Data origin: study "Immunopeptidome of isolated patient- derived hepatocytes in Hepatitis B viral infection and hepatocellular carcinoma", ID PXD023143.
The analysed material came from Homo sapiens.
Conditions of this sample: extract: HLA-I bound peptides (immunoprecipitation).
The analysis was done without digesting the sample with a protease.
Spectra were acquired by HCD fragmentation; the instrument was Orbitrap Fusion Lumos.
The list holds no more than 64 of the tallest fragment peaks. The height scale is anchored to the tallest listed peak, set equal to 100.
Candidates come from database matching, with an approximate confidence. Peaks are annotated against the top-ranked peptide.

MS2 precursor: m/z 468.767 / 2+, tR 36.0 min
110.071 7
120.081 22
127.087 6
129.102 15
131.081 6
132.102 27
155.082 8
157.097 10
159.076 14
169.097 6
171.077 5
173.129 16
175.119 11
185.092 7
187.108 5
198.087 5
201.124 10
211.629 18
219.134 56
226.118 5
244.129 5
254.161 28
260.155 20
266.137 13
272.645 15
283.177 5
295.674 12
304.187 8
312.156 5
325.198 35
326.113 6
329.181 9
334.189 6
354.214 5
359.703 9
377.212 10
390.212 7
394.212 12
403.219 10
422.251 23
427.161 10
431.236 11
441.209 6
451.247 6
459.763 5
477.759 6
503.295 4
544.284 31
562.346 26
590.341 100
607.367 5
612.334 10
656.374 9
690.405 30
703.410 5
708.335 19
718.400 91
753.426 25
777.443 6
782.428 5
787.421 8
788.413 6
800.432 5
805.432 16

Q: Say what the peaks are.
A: 132.102 -> y1 +L; 219.134 -> y2 +S; 612.334 -> y6; 254.161 -> b2 +RP; 325.198 -> b3 +A; 422.251 -> b4 +P; 211.629 -> b4++; 260.155 -> b5++ +P; 590.341 -> b6 +A; 295.674 -> b6++; 718.400 -> b7 +Q; 359.703 -> b7++; 805.432 -> b8 +S; 403.219 -> b8++; 201.124 -> y2-H2O; 329.181 -> y3-H2O; 787.421 -> b8-H2O; 394.212 -> b8-H2O++; 562.346 -> a6; 690.405 -> a7; 459.763 -> parent-H2O++; 169.097 -> PA internal

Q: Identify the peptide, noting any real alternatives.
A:
  RPAPPAQSL | very strong

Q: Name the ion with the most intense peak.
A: m/z 590.341 corresponds to b6, i.e. the first 6 residues (RPAPPA), charge 1+.

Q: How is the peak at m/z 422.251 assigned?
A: m/z 422.251 is identified as b4, representing the first 4 residues (RPAP), charge 1+.

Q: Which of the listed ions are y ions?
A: y1, y2 and y6.

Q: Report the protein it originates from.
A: Epsin-2 (EPN2, O95208), residues 528 to 536.